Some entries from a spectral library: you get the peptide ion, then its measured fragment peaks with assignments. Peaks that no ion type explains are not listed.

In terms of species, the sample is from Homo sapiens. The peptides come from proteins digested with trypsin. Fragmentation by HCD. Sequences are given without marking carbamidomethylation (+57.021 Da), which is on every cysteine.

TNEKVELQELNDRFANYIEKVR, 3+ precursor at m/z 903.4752
peak_mz: 1069.554, h: 100, label: y17(2+)+i;
peak_mz: 1119.088, h: 96, label: y18(2+)+i;
peak_mz: 1069.052, h: 67, label: y17(2+);
peak_mz: 1118.586, h: 63, label: y18(2+);
peak_mz: 1004.531, h: 32, label: y16(2+);
peak_mz: 1183.134, h: 32, label: y19(2+)+i;
peak_mz: 216.097, h: 30, label: b2;
peak_mz: 240.134, h: 25, label: int(EK-H2O);
peak_mz: 947.990, h: 22, label: y15(2+);
peak_mz: 345.140, h: 20, label: b3;
peak_mz: 572.302, h: 19, label: b5;
peak_mz: 648.363, h: 18, label: y10(2+);
peak_mz: 1182.634, h: 18, label: y19(2+);
peak_mz: 1060.546, h: 14, label: y17-NH3(2+);
peak_mz: 175.118, h: 13, label: y1;
peak_mz: 1247.156, h: 12, label: y20(2+);
peak_mz: 819.440, h: 11, label: y13(2+);
peak_mz: 897.799, h: 11, label: precursor-NH3(3+);
peak_mz: 1110.075, h: 10, label: y18-NH3(2+);
peak_mz: 883.960, h: 10, label: y14(2+);
peak_mz: 554.292, h: 9, label: b5-H2O;
peak_mz: 402.281, h: 9, label: y3;
peak_mz: 473.234, h: 8, label: b4;
peak_mz: 788.758, h: 8, label: y19(3+);
peak_mz: 939.479, h: 7, label: y15-NH3(2+);
peak_mz: 120.080, h: 7, label: Imm-F;
peak_mz: 1060.047, h: 7, label: y17-H2O(2+);
peak_mz: 258.144, h: 7, label: int(EK);
peak_mz: 328.113, h: 6, label: b3-NH3;
peak_mz: 456.207, h: 6, label: b4-NH3;
peak_mz: 701.346, h: 5, label: b6;
peak_mz: 244.092, h: 5, label: int(NE);
peak_mz: 762.898, h: 5, label: y12(2+);
peak_mz: 357.212, h: 4, label: int(EKV);
peak_mz: 996.023, h: 4, label: y16-NH3(2+);
peak_mz: 199.071, h: 4, label: b2-NH3;
peak_mz: 1238.644, h: 3, label: y20-NH3(2+);
peak_mz: 1139.617, h: 3, label: y9
Certainty: 99%